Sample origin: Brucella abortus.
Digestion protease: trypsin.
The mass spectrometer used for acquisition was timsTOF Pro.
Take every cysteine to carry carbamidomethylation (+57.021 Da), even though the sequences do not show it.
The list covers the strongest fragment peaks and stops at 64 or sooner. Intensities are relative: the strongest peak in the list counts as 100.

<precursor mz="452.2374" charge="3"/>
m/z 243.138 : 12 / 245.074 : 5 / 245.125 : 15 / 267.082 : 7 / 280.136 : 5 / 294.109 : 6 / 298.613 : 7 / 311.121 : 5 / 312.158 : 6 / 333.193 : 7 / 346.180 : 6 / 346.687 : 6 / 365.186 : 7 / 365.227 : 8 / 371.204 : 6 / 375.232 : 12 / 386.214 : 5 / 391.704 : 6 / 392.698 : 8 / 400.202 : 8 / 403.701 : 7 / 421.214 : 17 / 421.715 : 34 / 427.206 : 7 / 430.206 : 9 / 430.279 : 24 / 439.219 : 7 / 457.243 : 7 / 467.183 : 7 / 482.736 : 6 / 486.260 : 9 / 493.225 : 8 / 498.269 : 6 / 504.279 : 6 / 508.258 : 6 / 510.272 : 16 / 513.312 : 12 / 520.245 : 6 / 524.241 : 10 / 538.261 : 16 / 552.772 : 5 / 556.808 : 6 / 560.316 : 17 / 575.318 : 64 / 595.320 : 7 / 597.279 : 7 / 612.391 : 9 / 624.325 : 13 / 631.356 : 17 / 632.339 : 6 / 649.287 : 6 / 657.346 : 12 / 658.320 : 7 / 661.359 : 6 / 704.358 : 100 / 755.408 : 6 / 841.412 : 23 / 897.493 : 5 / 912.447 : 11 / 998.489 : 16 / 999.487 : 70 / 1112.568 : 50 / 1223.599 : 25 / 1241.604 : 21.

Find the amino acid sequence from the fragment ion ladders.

The precursor at m/z 452.2374, charge 3+, has a neutral mass of 1353.690 Da.

y ladder, read from the C-terminal end, beginning with water plus a proton (19.018):
y? 375.232: +356.214 = a gap, not read here
y? 504.279: +129.047 = E
y? 575.318: +71.039 = A
y? 704.358: +129.040 = E
y? 841.412: +137.054 = H
y? 912.447: +71.035 = A
y? 999.487: +87.040 = S
y? 1112.568: +113.081 = L/I
y? 1241.604: +129.036 = E
Mass difference, last y ion to MH+: 113.09 = L/I

Result: LELSAHEAE{356.214}, incomplete where a mass is shown. Any L could be I.

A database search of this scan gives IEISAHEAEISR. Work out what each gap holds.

356.214: ISR, 356.217 by calculation
The whole peptide comes to 1353.689 Da, against 1353.690 measured.

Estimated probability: 99%
Assigned peaks: 243.14 [b2], 245.13 [y2-17], 375.23 [y3], 421.21 [y7^2], 486.26 [y4-18], 504.28 [y4], 575.32 [y5], 704.36 [y6], 841.41 [y7], 912.45 [y8], 999.49 [y9], 1112.57 [y10], 1223.60 [y11-18], 1241.60 [y11]